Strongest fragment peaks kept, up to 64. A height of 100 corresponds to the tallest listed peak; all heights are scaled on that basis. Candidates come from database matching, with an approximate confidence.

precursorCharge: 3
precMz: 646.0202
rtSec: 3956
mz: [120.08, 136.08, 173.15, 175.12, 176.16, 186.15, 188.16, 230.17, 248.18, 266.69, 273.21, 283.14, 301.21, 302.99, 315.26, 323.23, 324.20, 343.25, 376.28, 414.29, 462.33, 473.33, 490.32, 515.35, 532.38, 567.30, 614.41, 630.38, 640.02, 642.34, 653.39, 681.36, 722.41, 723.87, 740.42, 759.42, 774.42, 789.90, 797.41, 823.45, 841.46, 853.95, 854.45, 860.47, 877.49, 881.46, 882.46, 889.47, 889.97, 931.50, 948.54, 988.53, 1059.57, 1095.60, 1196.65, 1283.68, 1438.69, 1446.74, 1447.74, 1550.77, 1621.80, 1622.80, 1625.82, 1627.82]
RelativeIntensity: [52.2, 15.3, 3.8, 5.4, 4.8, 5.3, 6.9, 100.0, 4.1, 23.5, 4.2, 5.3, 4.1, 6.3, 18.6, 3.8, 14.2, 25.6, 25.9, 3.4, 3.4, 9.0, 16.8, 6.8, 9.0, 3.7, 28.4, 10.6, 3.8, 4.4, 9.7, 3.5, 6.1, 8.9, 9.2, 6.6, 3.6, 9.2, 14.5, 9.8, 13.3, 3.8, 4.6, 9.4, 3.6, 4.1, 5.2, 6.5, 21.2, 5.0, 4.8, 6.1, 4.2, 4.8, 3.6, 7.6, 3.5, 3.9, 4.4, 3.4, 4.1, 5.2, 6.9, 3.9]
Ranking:
  [TMT6plex]-LFYSTFATEDRK[TMT6plex] | high
Theoretical neutral mass: 1935.0508 Da
Matched intensity: 71%
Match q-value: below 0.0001
Protein match: Enoyl-CoA hydratase, mitochondrial (ECHS1, F6QV70)
Residues: 254-265
Ions assigned:
* 120.08 = imm F
* 136.08 = imm Y
* 230.17 = tag ion
* 266.69 = y2^2
* 315.26 = a1
* 324.20 = y3^2
* 343.25 = b1
* 376.28 = y1
* 462.33 = a2
* 490.32 = b2
* 515.35 = y2-NH3
* 532.38 = y2
* 630.38 = y3-NH3
* 640.02 = parent-H2O^3
* 642.34 = y9^2
* 653.39 = b3
* 722.41 = b4-H2O
* 723.87 = y10^2
* 740.42 = b4
* 759.42 = y4-NH3
* 797.41 = y11^2
* 823.45 = b5-H2O
* 841.46 = b5
* 860.47 = y5-NH3
* 877.49 = y5
* 931.50 = y6-NH3
* 948.54 = y6
* 988.53 = b6
* 1059.57 = b7
* 1095.60 = y7
* 1196.65 = y8
* 1283.68 = y9
* 1446.74 = y10
* 1447.74 = y10 iso1

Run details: The sample under study is from Equus caballus. The study asks which molecular changes drive myofibrillar myopathy (MFM) in Warmblood horses. Gluteus medius biopsies from 5 MFM and 4 control Warmblood horses were profiled by TMT10 quantitative proteomics alongside a separate mRNA-seq dataset. Experimental condition: strain: Warmblood; material: gluteus medius muscle; mixed groups: myofibrillar myopathy and control horses in one TMT10 set; extract: RIPA buffer protein extract, tryptic peptides. Protease used: trypsin. Instrument for these spectra: Q Exactive HF.